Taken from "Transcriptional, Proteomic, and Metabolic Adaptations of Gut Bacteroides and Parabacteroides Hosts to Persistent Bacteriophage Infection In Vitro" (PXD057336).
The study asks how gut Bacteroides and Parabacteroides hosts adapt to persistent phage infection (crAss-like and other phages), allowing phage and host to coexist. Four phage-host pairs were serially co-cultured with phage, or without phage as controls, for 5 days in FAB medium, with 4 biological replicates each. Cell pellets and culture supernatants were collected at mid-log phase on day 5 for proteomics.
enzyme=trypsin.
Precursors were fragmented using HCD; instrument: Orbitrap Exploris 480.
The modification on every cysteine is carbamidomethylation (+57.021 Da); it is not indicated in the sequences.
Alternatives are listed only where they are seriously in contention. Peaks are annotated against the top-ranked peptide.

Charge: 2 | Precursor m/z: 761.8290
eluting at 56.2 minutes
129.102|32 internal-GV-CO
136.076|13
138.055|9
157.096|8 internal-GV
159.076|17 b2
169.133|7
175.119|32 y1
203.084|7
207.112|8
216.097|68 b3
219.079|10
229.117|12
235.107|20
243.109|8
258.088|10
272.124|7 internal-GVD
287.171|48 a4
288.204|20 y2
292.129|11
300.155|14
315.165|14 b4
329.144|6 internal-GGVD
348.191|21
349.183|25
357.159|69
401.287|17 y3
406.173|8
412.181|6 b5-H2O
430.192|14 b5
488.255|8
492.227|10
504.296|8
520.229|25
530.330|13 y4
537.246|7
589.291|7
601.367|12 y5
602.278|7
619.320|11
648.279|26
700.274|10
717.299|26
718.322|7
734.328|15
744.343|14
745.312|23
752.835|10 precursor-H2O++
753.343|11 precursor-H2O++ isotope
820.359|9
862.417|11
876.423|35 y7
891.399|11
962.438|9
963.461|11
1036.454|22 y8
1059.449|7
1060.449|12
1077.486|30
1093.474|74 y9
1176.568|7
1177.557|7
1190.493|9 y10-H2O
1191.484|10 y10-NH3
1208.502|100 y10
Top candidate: TGGVDGCDCAEILR (fairly high)
Elemental formula: C59H99N19O24S2
Precursor mass error: -7.7 ppm
Explained intensity: 51%
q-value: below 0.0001
Apparently also in the isolation window: IDAM[+15.9949]DAANEMNNAK (2+, m/z 762.33): b2 229.117, b3 300.155, y7 820.359, y8 891.399, y9 962.438